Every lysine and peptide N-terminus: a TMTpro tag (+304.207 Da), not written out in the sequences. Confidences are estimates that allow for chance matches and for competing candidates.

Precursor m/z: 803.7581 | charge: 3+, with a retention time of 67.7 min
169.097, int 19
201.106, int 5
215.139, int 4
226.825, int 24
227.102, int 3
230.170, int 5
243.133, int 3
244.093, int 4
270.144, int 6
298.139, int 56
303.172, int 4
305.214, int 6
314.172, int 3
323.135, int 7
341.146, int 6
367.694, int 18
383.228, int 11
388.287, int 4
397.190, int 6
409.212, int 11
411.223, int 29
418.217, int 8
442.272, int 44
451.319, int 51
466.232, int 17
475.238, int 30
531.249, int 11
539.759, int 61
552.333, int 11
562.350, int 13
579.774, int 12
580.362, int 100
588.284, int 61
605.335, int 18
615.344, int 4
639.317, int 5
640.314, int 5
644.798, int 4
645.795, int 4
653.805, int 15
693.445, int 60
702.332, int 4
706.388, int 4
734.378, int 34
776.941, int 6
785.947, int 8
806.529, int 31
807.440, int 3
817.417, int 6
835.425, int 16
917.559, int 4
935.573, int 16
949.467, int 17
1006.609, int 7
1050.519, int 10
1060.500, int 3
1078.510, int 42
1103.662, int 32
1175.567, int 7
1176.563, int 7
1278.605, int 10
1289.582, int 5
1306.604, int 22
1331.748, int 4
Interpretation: HYETNEPMPAELIEK
P(correct): 0.99
Modifications: only the fixed ones
Monoisotopic mass: 2408.2543 Da
Precursor error: -0.8 ppm
Intensity explained: 92%
Bond coverage: 14 of 14
Source protein: Peptidyl-dipeptidase (dcp, Q6MII6)
Residues: 522-536
Protein's organism: Bdellovibrio bacteriovorus
Neutral mass: 2408.252 Da
Annotation:
PA internal: 169.097
EL-CO internal: 215.139
EP internal: 227.102
EL internal: 243.133
NE internal: 244.093
PAE internal: 298.139
b2++: 303.172
cleaved tag: 305.214
AEL internal: 314.172
NEP-H2O internal: 323.135
NEP internal: 341.146
b3++: 367.694
PMPA internal: 397.190
b4-H2O++: 409.212
PAEL internal: 411.223
b4++: 418.217
b1: 442.272
y1: 451.319
b5-H2O++: 466.232
b5++: 475.238
b6-NH3++: 531.249
b6++: 539.759
y7++: 552.333
y2-H2O: 562.350
b7-NH3++: 579.774
y2: 580.362
b7++: 588.284
b2: 605.335
PMPAEL internal: 639.317
b8-H2O++: 644.798
b8++: 653.805
y3: 693.445
b9++: 702.332
a3: 706.388
b3: 734.378
y4: 806.529
b4-H2O: 817.417
b4: 835.425
y5-H2O: 917.559
y5: 935.573
b5: 949.467
y6: 1006.609
a6: 1050.519
b6-H2O: 1060.500
b6: 1078.510
y7: 1103.662
b7: 1175.567
b7 iso1: 1176.563
a8: 1278.605
b8-NH3: 1289.582
b8: 1306.604
y9: 1331.748

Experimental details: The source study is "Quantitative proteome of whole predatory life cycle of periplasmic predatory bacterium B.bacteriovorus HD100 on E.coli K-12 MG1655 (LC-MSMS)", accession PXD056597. Organism: Bdellovibrio bacteriovorus HD100. Recorded for this sample: strain: HD100 and K-12 MG1655; material: cell pellet; genotype: wild type; medium: Ca/HEPES buffer. Enzyme used for proteolysis: trypsin. MS/MS acquired on Orbitrap Fusion Lumos.